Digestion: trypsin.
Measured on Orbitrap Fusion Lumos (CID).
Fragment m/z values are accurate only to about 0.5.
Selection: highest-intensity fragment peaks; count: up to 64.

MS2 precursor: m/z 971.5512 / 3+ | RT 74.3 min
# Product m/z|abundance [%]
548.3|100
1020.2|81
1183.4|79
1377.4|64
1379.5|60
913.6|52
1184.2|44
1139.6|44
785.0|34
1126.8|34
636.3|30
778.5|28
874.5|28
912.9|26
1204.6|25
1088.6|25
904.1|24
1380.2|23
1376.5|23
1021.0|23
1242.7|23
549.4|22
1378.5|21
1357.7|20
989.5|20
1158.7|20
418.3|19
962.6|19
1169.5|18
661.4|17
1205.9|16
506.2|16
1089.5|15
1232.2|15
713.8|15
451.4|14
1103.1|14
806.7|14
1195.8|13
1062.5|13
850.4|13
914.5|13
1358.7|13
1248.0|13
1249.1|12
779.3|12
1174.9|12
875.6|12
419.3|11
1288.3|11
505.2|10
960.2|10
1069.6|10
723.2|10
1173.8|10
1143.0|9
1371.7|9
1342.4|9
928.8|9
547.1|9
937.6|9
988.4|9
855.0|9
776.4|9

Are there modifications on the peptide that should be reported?
Yes, the peptide has a TMTpro tag on the N-terminus, a TMTpro tag on K7 and a TMTpro tag on K19.

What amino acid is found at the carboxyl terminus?
Lysine, K.

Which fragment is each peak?
418.3,b1
451.4,y1
548.3,y2
549.4,y2 isotope
636.3,b3
661.4,y3
778.5,b9^2+
874.5,y5
875.6,y5 isotope
904.1,b12-H2O^2+
937.6,b6
962.6,b13^2+
988.4,y13^2+
989.5,y6
1020.2,b14^2+
1062.5,y14^2+
1069.6,b15^2+
1088.6,y7
1089.5,y7 isotope
1126.8,b16^2+
1139.6,y16^2+
1183.4,b17^2+
1204.6,y17^2+
1357.7,y10
1358.7,y10 isotope

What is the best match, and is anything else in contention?
[+304.2071]-ISMPGFK[+304.2071]GEGPDVDVNLPK[+304.2071] (0.99)

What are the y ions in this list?
y1, y2, y3, y5, y6, y7, y10, y13, y14, y16 and y17.

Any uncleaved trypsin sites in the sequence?
Missed cleavage count: 1; located after K7.

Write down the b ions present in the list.
b1, b3, b6, b9, b13, b14, b15, b16 and b17.

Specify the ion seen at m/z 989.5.
That peak, m/z 989.5, is y6: the last 6 residues (DVNLPK), charge 1+.